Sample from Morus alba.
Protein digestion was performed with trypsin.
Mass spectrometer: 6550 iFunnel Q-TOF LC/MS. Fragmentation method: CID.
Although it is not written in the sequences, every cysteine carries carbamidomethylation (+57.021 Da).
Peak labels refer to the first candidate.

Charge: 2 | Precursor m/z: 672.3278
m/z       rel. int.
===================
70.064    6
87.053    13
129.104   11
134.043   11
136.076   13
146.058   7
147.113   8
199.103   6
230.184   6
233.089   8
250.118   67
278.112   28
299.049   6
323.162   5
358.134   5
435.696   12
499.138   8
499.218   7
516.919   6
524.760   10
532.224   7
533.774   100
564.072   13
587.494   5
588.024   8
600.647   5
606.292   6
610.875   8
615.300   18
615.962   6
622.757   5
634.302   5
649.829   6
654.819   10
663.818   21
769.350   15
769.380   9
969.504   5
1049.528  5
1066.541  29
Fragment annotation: Imm-P = 70.064; Imm-Y = 136.076; y1 = 147.113; a2 = 250.118; b2 = 278.112; b3-NH3 = 358.134; y9-H2O++ = 524.760; y9++ = 533.774; y10-H2O++ = 606.292; y10++ = 615.300; p-NH3++ = 663.818; y6 = 769.380; y8 = 969.504; y9-NH3 = 1049.528; y9 = 1066.541
Candidate: NYPTVSEDYKK
Match probability: 99%
Runners-up: n/a
Molecular formula: C60H90N14O21 | Share of listed intensity explained: 62% | Observed mass: 1342.641 Da